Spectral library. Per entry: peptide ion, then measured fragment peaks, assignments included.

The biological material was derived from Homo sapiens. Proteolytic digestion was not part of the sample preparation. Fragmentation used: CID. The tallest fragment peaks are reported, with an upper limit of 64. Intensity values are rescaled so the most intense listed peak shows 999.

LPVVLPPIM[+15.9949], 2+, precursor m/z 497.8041
(151.034 14); (166.053 43) y1+
(178.266 15); (362.191 16)
(376.190 15) y3+; (409.281 48) b4+
(418.789 12); (431.764 13)
(432.787 35); (452.113 11)
(463.196 11); (473.242 999) y4+
(479.190 20); (479.227 41)
(480.280 83); (522.364 950) b5+
(586.327 25) y5+; (619.416 13) b6+
(633.360 26); (751.479 19)
(829.554 151) b8+; (862.521 18)
Probability: 0.99

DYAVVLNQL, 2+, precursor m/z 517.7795
(168.102 28); (185.128 23)
(243.108 77) int(NQ); (251.102 65) a2+
(260.160 26) y2+; (279.097 70) b2+
(283.175 19); (350.134 161) b3+
(357.176 47) y3-NH3+; (374.203 834) y3+
(382.218 23); (404.231 20)
(417.153 24); (421.208 50) a4+
(426.245 18); (436.676 23)
(439.166 21); (439.254 26)
(442.677 19); (443.177 20)
(448.258 27); (449.202 534) b4+
(451.681 174); (452.234 20)
(457.264 49); (464.694 34)
(465.179 29); (467.267 49)
(470.261 47) y4-NH3+; (473.238 36)
(473.680 73); (473.694 81)
(473.771 35); (479.277 36)
(480.685 23); (483.185 23)
(483.222 56); (483.259 28)
(486.682 44); (487.287 468) y4+
(492.285 25); (495.302 27)
(495.690 454); (495.766 44)
(496.261 18); (499.218 25)
(500.250 22); (501.238 28)
(501.290 942); (509.803 88)
(548.271 503) b5+; (569.329 48) y5-NH3+
(586.355 638) y5+; (661.355 999) b6+
(685.424 96) y6+; (718.236 32)
(756.461 81) y7+; (762.262 39)
(775.396 39) b7+; (781.442 27)
(806.289 27); (825.473 28)
(877.503 22); (903.455 97) b8+
Probability: 0.99

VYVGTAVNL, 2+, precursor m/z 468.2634
(151.029 50); (169.097 52)
(178.269 55); (183.112 44)
(217.133 154); (229.117 121) y2-NH3+
(235.143 61) a2+; (245.128 145) b2-H2O+
(246.144 229) y2+; (247.129 83)
(263.138 72) b2+; (286.176 181)
(344.181 52); (345.212 99) y3+
(360.213 167); (362.206 77) b3+
(373.714 45); (375.187 40)
(381.185 45); (388.216 44)
(394.238 999); (397.291 85)
(402.214 238); (402.757 156)
(405.249 56); (409.234 328)
(416.249 462) y4+; (438.234 62)
(443.206 57); (443.542 37)
(444.773 96); (450.139 49)
(450.181 84); (450.251 45)
(453.749 49); (474.255 236)
(475.979 47); (485.278 46)
(490.270 43); (502.265 88) b5-H2O+
(520.276 502) b5+; (538.159 156)
(557.295 51) y6-NH3+; (574.317 79) y6+
(575.301 216); (591.313 122) b6+
(631.359 57); (649.371 137)
(655.377 42) y7-H2O+; (658.414 41)
(672.372 45) b7-H2O+; (673.381 97) y7+
(676.450 49); (688.387 64)
(690.417 391); (691.431 167)
(704.354 54); (748.449 71)
(787.402 38) b8-NH3+; (787.472 63)
(803.421 365); (805.411 145)
(809.387 55); (817.451 191)
Probability: 0.90
Other candidates: YVVTQVIN (prob. 0.10)

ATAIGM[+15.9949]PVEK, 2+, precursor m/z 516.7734
(151.035 27); (155.081 33) b2-H2O+
(157.133 20); (173.092 26) b2+
(178.265 22); (181.097 35)
(226.118 224) b3-H2O+; (239.088 18)
(244.128 29) b3+; (258.144 16) y2-H2O+
(276.154 27) y2+; (312.191 15)
(329.217 216) a4+; (339.201 22) b4-H2O+
(357.212 223) b4+; (372.710 16)
(395.212 37) y7++; (407.221 17)
(414.233 32) b5+; (416.226 30)
(428.742 17); (429.198 33)
(430.729 384) y8++; (433.210 15)
(433.734 15); (437.746 25)
(438.202 34); (442.208 16)
(442.741 38); (451.746 72)
(460.750 20); (467.761 20)
(472.275 161) y4+; (475.766 29)
(476.232 28); (477.239 62)
(481.254 27) y9++; (485.272 16)
(485.758 35); (486.267 18)
(486.734 23); (487.233 25)
(494.288 16); (498.763 16)
(499.225 32); (499.268 28)
(543.257 55) b6-H2O+; (561.269 79) b6+
(603.344 31); (619.310 105) y5+
(676.332 999) y6+; (728.363 20)
(744.413 24); (757.387 18) b8+
(789.415 261) y7+; (799.444 28)
(830.471 25); (860.453 190) y8+
(886.432 52) b9+
Probability: 0.99